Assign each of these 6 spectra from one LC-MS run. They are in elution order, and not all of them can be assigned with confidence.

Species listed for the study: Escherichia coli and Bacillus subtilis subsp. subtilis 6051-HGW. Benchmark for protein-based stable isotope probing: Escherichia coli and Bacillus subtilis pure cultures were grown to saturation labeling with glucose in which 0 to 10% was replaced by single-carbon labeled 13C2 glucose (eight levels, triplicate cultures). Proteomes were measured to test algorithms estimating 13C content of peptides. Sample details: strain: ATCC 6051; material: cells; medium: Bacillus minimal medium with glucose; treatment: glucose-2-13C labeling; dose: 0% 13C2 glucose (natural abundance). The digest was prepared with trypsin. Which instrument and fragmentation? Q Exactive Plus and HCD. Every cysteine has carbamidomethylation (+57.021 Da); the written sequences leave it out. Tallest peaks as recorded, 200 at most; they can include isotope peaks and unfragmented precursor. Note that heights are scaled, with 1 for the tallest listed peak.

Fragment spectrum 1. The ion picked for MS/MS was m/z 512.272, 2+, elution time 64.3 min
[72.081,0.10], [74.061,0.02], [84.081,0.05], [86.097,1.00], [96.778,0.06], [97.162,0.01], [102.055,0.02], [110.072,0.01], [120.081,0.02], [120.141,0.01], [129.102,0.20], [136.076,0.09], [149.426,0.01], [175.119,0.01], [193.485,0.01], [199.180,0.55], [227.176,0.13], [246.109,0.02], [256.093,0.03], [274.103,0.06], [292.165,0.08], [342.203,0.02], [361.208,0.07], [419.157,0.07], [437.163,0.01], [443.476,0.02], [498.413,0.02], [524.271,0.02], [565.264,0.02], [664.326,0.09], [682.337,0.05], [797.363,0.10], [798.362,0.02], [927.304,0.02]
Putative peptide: none found

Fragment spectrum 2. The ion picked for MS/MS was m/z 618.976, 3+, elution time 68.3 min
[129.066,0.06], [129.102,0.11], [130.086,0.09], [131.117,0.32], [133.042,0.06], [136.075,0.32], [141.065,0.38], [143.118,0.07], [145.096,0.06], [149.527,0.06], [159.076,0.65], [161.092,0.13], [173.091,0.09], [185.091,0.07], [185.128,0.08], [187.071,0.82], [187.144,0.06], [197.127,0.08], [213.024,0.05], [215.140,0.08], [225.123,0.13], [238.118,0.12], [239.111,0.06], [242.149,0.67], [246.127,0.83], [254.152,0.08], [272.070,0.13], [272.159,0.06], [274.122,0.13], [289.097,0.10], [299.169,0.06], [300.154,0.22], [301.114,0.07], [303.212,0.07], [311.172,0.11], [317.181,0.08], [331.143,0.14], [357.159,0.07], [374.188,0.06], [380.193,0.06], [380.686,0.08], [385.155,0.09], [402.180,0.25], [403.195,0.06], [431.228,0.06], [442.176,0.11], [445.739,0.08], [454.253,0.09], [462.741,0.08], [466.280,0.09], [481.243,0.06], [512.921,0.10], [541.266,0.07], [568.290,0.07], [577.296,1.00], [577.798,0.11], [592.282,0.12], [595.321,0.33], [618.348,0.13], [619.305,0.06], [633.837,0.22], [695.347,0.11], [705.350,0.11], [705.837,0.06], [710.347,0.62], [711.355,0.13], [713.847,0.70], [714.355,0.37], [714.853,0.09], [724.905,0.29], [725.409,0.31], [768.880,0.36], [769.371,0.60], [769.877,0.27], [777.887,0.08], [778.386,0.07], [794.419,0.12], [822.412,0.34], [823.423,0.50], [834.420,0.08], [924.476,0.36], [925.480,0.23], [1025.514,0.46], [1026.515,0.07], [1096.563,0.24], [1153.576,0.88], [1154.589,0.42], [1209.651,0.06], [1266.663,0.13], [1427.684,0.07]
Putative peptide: not identified

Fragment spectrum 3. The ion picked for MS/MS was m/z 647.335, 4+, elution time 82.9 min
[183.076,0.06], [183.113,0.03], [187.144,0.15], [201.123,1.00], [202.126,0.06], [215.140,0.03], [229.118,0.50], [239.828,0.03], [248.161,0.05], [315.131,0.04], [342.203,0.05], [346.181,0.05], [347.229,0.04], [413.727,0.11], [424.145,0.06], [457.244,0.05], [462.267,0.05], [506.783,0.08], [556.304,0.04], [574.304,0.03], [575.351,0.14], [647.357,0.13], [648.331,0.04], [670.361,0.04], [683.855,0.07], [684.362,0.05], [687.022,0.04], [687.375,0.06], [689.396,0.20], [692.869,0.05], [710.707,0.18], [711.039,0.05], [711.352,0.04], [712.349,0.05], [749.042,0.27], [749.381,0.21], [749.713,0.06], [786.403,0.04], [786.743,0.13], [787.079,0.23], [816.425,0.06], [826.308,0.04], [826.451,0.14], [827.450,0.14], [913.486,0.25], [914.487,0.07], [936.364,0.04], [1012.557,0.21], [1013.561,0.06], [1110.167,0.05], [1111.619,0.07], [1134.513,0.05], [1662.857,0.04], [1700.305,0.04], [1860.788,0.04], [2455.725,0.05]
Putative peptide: no reliable match

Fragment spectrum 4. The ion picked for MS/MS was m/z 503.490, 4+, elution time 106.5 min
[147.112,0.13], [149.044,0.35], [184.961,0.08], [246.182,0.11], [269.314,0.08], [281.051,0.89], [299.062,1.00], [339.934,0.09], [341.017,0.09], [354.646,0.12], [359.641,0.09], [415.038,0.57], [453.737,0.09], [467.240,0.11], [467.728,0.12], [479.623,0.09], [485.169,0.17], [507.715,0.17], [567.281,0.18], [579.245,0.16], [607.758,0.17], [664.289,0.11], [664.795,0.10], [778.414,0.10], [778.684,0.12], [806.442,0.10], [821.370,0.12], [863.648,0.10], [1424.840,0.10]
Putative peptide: no confident match

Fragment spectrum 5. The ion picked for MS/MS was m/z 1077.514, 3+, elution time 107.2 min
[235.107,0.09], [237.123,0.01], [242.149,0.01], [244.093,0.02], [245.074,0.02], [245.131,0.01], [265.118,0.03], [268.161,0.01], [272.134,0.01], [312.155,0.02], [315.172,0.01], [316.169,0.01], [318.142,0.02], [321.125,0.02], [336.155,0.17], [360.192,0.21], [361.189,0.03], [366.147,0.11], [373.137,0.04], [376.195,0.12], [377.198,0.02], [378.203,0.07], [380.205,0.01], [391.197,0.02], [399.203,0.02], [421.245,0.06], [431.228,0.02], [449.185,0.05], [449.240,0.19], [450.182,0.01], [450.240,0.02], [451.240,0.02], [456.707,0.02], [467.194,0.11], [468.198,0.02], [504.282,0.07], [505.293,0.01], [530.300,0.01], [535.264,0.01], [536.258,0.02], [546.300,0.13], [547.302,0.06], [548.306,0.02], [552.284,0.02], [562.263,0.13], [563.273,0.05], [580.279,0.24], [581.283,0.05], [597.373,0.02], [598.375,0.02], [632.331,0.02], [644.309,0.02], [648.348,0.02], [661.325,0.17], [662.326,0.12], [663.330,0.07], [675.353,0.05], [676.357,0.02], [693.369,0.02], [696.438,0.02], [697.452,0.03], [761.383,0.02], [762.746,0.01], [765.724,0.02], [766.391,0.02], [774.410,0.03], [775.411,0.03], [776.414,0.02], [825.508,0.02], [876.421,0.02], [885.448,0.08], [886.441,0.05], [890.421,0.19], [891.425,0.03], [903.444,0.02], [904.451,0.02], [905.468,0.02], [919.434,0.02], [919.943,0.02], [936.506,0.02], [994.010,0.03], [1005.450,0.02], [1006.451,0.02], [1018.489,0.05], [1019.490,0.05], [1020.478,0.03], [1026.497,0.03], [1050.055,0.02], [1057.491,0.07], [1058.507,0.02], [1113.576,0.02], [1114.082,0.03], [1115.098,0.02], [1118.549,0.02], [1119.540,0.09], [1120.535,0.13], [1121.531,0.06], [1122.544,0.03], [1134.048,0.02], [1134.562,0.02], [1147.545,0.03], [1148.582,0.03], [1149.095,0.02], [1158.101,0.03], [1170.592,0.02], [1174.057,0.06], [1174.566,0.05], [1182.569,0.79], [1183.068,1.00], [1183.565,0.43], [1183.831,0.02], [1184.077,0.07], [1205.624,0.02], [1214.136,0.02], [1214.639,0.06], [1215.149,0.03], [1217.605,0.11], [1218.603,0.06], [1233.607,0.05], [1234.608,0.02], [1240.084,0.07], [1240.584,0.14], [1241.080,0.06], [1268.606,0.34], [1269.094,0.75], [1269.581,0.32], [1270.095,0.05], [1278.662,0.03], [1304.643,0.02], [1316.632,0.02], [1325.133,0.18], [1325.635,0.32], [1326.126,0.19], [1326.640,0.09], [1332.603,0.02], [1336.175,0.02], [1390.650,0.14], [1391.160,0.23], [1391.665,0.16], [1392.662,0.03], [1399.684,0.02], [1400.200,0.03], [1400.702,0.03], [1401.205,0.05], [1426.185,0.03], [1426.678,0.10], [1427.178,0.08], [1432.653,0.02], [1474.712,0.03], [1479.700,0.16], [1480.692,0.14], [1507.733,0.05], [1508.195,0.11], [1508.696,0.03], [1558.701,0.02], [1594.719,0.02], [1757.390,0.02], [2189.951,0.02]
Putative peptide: unknown

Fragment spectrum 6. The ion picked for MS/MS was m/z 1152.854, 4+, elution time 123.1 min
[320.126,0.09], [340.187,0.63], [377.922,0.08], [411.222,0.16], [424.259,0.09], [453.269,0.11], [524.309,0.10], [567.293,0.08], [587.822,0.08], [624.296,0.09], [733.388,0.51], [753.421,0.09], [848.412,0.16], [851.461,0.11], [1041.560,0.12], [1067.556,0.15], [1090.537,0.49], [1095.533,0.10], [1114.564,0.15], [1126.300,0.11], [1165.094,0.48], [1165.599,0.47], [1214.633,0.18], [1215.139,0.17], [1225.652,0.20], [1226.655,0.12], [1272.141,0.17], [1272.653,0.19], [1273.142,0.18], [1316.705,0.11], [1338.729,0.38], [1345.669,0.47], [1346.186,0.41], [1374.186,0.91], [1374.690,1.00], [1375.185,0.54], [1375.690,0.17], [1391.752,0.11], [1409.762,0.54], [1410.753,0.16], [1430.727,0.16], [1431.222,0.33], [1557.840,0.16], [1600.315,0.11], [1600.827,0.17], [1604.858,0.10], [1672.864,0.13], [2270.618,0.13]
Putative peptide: no confident match